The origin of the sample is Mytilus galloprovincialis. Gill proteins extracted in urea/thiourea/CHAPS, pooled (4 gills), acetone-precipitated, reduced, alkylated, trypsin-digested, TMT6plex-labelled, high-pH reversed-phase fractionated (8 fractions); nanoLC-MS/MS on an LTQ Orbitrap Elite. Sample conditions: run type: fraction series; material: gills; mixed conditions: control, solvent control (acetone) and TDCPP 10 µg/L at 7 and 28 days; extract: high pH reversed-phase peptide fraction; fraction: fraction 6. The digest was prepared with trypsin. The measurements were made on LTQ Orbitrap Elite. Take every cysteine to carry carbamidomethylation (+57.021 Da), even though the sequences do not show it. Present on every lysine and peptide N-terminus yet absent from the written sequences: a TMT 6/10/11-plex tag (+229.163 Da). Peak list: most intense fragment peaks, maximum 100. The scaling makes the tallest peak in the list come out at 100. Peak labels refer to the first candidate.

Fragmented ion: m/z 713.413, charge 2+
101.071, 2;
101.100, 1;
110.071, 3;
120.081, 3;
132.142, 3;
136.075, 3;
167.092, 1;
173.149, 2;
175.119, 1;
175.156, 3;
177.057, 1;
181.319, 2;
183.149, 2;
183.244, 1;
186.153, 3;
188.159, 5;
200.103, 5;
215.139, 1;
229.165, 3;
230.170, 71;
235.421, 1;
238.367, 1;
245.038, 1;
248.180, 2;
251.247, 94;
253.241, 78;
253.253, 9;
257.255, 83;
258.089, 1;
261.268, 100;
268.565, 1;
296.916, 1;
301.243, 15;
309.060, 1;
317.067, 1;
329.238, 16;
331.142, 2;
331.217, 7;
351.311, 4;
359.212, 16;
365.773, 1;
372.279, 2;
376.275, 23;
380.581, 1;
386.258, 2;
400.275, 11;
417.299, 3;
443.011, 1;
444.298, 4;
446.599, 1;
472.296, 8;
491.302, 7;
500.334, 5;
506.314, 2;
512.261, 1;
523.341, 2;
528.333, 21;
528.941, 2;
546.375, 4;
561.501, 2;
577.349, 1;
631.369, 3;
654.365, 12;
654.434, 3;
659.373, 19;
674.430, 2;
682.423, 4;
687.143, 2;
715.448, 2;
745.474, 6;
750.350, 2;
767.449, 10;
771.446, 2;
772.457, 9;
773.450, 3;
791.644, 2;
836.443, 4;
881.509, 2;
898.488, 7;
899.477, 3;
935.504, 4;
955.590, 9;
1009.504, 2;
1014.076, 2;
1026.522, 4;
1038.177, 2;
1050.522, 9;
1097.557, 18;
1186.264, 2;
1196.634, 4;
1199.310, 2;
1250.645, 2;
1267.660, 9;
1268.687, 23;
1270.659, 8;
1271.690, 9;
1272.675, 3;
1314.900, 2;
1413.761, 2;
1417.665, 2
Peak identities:
imm(Q)	101.07
imm(Y)	136.08
cleaved tag	230.17
a1	301.24
b1	329.24
a2	372.28
y1	376.28
b2	400.28
y2	491.30
a3	500.33
b3	528.33
y3	654.37
b4	659.37
y4	767.45
b5	772.46
y5	898.49
Best hit: VAQMLYDK, 99%
PTMs: only the fixed ones
Formula: C59[13C]8H110N12[15N]2O17S
Calculated mass: 1424.8103 Da
Cleavages seen: 7 of 7
Taxon: Mytilus galloprovincialis
Residues the ladder does not order: none